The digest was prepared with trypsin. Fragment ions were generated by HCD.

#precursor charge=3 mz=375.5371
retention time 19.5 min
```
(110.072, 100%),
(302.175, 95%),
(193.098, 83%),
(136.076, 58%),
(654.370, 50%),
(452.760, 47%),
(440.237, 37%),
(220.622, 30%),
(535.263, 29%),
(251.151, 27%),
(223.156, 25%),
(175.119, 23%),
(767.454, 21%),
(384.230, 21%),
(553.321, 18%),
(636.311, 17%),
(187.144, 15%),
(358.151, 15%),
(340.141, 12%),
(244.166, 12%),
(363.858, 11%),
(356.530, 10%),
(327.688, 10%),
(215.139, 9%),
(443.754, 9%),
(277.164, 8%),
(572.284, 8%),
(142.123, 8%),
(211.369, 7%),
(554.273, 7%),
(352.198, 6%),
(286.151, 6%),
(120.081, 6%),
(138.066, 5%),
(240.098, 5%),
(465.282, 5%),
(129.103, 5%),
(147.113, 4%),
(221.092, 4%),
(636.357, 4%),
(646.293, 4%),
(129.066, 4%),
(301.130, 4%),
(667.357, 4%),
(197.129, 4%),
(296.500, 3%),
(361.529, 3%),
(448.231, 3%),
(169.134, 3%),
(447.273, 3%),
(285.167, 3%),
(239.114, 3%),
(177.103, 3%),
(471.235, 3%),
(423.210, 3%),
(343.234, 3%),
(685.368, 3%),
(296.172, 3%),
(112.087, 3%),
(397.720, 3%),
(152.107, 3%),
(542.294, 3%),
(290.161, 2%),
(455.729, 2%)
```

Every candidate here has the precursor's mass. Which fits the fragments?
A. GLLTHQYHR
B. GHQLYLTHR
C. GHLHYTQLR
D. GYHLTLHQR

Answer: D
Series b and y, matched ions: 1 for A, 1 for B, 1 for C and 15 for D.

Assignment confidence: 0.99
Fragment assignments: Imm-H = 110.072 | Imm-R-17 = 112.087 | Imm-Y = 136.076 | y_1 = 175.119 | LT-28 internal = 187.144 | a_2 = 193.098 | LT-18 internal = 197.129 | LT internal = 215.139 | y_3^2 = 220.622 | b_2 = 221.092 | HL-28 internal = 223.156 | HL internal = 251.151 | y_4^2 = 277.164 | y_2-18 = 285.167 | y_2-17 = 286.151 | YH internal = 301.130 | y_7^3 = 302.175 | y_5^2 = 327.688 | b_3-18 = 340.141 | HLT internal = 352.198 | y_8^3 = 356.530 | b_3 = 358.151 | y_6^2 = 384.230 | y_3-17 = 423.210 | y_3 = 440.237 | y_7-18^2 = 443.754 | y_7^2 = 452.760 | HLTL internal = 465.282 | b_4 = 471.235 | y_4 = 553.321 | b_5-18 = 554.273 | b_5 = 572.284 | y_5-18 = 636.357 | y_5 = 654.370 | b_6-18 = 667.357 | b_6 = 685.368 | y_6 = 767.454